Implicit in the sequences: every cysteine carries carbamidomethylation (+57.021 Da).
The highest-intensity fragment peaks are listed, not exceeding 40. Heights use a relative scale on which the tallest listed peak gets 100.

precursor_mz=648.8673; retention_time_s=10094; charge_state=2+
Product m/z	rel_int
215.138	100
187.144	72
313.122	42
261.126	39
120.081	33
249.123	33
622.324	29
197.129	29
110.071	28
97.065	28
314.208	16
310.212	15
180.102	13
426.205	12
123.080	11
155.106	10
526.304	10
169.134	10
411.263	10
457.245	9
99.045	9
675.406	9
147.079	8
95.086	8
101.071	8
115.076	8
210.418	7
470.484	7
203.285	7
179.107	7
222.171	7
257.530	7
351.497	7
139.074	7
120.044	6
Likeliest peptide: TLVFTLPVIM(ox)F
P(correct): 99%
PTMs: oxidation on M10 | Chemical formula: C64H101N11O15S | Explained intensity: 68% | Cleavages seen: 5 of 10 | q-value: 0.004 | Source protein: Probable ATP-dependent RNA helicase DDX41 (Ddx41, Q91VN6) | Location: 232-242 | Cleavage: one end was not made by the enzyme | Order not shown by the fragments: T1-L2, F4-L6, P7-V8, M10-F11
Peaks accounted for: immonium F at 120.081, a2 at 187.144, b2-18 at 197.129, b2 at 215.138, y2-64 at 249.123, internal IM(ox) at 261.126, internal LPV at 310.212, y2 at 313.122, b3 at 314.208, internal TLPV at 411.263, y3 at 426.205, internal PVIM(ox) at 457.245, y5 at 622.324, b6 at 675.406

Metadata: Taxonomy: Mus musculus. Conditions of this sample: strain: Pkd1 flox/flox; Pax8rtTA; TetOCre; material: primary kidney cell culture; extract: anti-Anks3 immunoprecipitate, 75 kDa gel band. Digestion was done with trypsin. The mass spectrometer used for acquisition was Q Exactive Plus.